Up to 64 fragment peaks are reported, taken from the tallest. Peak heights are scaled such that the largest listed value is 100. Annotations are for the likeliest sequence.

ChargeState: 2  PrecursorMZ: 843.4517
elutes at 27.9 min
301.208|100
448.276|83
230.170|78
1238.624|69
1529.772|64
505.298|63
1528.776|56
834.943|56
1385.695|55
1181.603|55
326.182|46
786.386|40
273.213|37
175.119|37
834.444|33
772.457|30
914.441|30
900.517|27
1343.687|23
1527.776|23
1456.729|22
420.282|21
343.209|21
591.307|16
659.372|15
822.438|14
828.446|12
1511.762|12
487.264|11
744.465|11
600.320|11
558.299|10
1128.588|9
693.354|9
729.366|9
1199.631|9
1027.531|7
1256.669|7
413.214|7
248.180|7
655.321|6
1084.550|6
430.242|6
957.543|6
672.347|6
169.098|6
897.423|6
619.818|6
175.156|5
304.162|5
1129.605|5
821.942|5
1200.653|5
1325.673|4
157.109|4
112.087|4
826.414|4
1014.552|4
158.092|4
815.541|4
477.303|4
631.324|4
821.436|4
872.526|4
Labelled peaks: imm R-NH3 at 112.09, y1-H2O at 157.11, y1-NH3 at 158.09, internal PA at 169.10, y1 at 175.12, whole tag at 230.17, a1 at 273.21, b1 at 301.21, y3-NH3 at 326.18, y3 at 343.21, y4-NH3 at 413.21, a2 at 420.28, y4 at 430.24, b2 at 448.28, a3 at 477.30, y5 at 487.26, b3 at 505.30, y6 at 558.30, y13++ at 591.31, y14++ at 619.82, y7-NH3 at 655.32, b5 at 659.37, y7 at 672.35, y15++ at 693.35, y8 at 729.37, a6 at 744.47, b6 at 772.46, y9 at 786.39, precursor-H2O++ at 834.44, precursor-NH3++ at 834.94, a7 at 872.53, y10-NH3 at 897.42, b7 at 900.52, y10 at 914.44, b8 at 957.54, b9 at 1014.55, y11 at 1027.53, y12 at 1084.55, b10 at 1128.59, y13 at 1181.60, b11 at 1199.63, y14 at 1238.62, b12 at 1256.67, b13-H2O at 1325.67, b13 at 1343.69, y15 at 1385.70, b15 at 1511.76
Hits:
1. [TMT6plex]-AFGPGLQGGNAGSPAR - 99%
Modified residues: a TMT 6/10/11-plex tag on the N-terminus; Share of listed intensity explained: 82%; Bond coverage: 14 of 15; From protein: Filamin A (Flna, A0A8I5ZV49); Order not shown by the fragments: P14-A15

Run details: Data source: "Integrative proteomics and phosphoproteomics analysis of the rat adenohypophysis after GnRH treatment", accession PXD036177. Sample species: Rattus norvegicus. Experimental condition: material: adenohypophysis; multiplexed conditions: negative control and GnRH (gonadorelin) treated. Digestion protease: trypsin. MS/MS on Q Exactive HF, fragmentation by HCD.